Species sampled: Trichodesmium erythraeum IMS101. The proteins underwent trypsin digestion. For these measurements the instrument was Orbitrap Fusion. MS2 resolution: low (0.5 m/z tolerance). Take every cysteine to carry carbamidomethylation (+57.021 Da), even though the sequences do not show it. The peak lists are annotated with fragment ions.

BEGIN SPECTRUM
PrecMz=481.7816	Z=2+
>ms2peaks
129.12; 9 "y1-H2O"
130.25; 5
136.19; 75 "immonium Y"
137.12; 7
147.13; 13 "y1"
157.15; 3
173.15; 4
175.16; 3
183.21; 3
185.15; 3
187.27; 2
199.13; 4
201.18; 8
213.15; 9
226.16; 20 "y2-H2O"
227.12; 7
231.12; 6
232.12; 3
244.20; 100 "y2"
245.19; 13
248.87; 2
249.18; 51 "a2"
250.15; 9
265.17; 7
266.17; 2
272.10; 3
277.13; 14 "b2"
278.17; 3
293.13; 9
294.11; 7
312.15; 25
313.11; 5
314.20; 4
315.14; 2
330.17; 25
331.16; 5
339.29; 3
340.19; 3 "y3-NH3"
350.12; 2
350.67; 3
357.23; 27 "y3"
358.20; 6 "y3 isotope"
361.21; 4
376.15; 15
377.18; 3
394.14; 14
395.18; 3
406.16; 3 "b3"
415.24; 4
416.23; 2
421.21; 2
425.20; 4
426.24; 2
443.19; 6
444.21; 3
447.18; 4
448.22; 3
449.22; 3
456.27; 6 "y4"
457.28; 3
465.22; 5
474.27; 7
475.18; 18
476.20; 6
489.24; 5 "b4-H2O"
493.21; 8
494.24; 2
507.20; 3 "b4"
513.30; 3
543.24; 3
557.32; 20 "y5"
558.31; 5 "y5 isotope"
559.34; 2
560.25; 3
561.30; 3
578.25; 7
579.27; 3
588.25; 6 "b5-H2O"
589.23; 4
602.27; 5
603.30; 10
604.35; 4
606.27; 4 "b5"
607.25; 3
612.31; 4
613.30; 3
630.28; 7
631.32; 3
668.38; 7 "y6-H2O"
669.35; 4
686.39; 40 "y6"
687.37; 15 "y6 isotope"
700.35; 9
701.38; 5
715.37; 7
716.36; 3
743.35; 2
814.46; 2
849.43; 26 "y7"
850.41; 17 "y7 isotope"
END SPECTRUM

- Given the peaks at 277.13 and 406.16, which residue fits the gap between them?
  The two peaks differ by 129.03; this matches glutamate (E), residue mass 129.04.

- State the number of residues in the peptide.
  Peptide length = 8 residues.

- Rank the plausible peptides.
  IYETVLPK (99%)

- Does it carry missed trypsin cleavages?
  Count: 0.

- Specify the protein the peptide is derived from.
  Glycogen synthase (glgA, Q113E3), residues 70 to 77.